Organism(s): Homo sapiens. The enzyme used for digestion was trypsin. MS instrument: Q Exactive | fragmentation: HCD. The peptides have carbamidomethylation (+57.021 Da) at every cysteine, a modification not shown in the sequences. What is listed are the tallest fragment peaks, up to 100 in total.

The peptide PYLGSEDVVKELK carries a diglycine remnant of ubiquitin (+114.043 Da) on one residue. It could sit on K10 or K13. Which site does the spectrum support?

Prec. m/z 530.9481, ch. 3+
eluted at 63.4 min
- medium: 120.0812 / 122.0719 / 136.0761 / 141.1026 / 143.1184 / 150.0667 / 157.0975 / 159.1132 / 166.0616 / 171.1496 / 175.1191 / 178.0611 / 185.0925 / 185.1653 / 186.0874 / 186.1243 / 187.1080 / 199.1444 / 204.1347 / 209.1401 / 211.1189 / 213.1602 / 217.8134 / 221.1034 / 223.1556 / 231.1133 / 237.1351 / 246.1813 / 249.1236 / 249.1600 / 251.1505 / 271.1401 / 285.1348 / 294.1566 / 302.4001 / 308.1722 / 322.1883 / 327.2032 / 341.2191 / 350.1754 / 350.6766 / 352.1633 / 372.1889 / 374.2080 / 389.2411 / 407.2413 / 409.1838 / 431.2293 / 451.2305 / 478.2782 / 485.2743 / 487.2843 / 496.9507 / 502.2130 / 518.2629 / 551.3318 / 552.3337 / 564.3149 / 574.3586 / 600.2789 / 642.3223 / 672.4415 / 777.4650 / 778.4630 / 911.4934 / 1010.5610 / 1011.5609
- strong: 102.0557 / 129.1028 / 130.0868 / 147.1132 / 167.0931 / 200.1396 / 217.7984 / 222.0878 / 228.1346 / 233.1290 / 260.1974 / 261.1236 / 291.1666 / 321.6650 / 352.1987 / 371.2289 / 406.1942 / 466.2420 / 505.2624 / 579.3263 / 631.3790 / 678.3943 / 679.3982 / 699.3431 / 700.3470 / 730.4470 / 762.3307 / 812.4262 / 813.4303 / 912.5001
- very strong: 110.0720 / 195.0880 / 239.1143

Agreement with y1 at 147.1132, y2 at 260.1974 and y3 at 389.2411 is found for K10 but not for K13. Localized to K10: PYLGSEDVVK[+114.0429]ELK.

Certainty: 0.90
Fragment annotation: imm(E) (102.06), y1-H2O (129.10), y1-NH3 (130.09), imm(Y) (136.08), y1 (147.11), a2 (233.13), y2 (260.20), b2 (261.12), y3-H2O (371.23), b3 (374.21), y3 (389.24), b4 (431.23), b5 (518.26), y4 (631.38), y5 (730.45), b7 (762.33)